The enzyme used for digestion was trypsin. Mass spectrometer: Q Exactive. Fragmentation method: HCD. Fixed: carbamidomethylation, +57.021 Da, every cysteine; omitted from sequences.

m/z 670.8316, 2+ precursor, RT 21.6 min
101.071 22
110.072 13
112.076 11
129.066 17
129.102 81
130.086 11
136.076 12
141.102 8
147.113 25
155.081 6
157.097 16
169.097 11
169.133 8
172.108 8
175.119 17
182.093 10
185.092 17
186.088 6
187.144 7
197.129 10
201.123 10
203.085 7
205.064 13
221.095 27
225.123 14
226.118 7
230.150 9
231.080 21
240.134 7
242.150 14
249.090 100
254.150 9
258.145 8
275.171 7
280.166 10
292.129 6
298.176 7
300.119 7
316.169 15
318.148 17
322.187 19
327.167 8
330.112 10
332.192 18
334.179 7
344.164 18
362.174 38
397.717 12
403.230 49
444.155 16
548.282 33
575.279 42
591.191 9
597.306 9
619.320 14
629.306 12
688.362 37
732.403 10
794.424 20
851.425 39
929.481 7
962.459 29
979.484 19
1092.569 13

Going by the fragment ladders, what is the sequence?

For the precursor at m/z 670.8316 in charge state 2+, the neutral mass is 1339.649 Da.

The y ladder begins at 19.018 (water plus a proton) and is read from the C-terminus:
y1 147.113: +128.095 = K
y2 275.171: +128.058 = Q
y3 332.192: +57.021 = G
y4 403.230: +71.038 = A
y6 575.279: +172.049 = a gap that fits D + G (order open)
y7 688.362: +113.083 = L/I
y8 851.425: +163.063 = Y
y9 979.484: +128.059 = Q
y10 1092.569: +113.085 = L/I
Remaining mass between the last y ion and MH+: 248.09 = a gap that fits M(+15.99) + T (order open)

b ions read from the N-terminal end; the starting point is a proton (1.007):
b2 249.090: +248.083 = a gap that fits M(+15.99) + T (order open)
b3 362.174: +113.084 = L/I

Sequence with mass gaps: [248.083 Da]LQYL[172.049 Da]AGQK. I and L are not distinguished.

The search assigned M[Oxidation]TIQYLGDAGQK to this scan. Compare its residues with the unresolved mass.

248.083 = M[Oxidation]T (calculated 248.083)
172.049 = GD (calculated 172.048)
Whole peptide: calculated 1339.644 Da, measured 1339.649.

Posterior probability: 99%
Fragment matches: imm. Q = 101.071, int(AG) = 129.066, y1-H2O+ = 129.102, y1-NH3+ = 130.086, imm. Y = 136.076, y1+ = 147.113, b2-CH4SO+ = 185.092, int(GQ) = 186.088, a2+ = 221.095, b2-H2O+ = 231.080, int(IQ) = 242.150, b2+ = 249.090, y2-NH3+ = 258.145, y2+ = 275.171, int(QY) = 292.129, b3-CH4SO+ = 298.176, y3+ = 332.192, a3+ = 334.179, b3-H2O+ = 344.164, b3+ = 362.174, y4+ = 403.230, y6+ = 575.279, y11++ = 597.306, y7+ = 688.362, y8+ = 851.425, y9-NH3+ = 962.459, y9+ = 979.484, y10+ = 1092.569